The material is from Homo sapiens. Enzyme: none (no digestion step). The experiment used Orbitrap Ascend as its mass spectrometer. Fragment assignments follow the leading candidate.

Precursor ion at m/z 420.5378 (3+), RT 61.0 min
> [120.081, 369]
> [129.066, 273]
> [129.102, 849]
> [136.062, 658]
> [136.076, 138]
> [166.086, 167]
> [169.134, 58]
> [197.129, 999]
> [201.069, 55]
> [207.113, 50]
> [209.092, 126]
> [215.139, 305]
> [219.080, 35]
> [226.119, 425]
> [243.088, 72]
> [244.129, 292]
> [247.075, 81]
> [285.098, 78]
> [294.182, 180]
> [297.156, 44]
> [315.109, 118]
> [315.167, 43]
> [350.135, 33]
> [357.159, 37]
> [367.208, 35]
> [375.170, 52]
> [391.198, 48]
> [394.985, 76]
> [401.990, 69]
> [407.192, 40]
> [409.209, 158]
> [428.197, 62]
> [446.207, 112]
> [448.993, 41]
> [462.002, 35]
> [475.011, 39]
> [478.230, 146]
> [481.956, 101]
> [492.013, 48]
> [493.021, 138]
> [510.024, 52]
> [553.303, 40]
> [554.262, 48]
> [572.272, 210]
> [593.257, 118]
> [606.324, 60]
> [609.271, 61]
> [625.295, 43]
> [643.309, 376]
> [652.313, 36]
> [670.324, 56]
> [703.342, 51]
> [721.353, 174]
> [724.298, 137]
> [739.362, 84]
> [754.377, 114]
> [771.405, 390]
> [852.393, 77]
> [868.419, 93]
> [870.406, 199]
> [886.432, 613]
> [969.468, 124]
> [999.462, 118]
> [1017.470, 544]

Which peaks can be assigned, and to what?
166.086 [y1]; 294.182 [y2]; 409.209 [y3]; 572.272 [y4]; 643.309 [y5]; 771.405 [y6]; 886.432 [y7]; 1017.470 [y8]; 391.198 [y3-H2O]; 554.262 [y4-H2O]; 625.295 [y5-H2O]; 754.377 [y6-NH3]; 868.419 [y7-H2O]; 999.462 [y8-H2O]; 670.324 [b6-H2O]; 215.139 [a2]; 315.167 [internal-DKA]; 350.135 [internal-AYD]; 375.170 [internal-MDK]; 407.192 [internal-YDK]; 446.207 [internal-MDKA]; 478.230 [internal-DKAY]; 120.081 [immonium F]; 136.076 [immonium Y]

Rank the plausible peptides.
EIMDKAYDKF
Reliability: 99%

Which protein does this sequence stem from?
Intermembrane lipid transfer protein VPS13C (VPS13C, Q709C8), residues 740 to 749.

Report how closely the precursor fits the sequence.
The computed m/z is 420.5374; the error is therefore +0.9 ppm.

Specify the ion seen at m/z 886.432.
m/z: 886.432 | Ion: y7 | Description: the last 7 residues (DKAYDKF), charge 1+

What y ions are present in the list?
y1, y2, y3, y4, y5, y6, y7 and y8.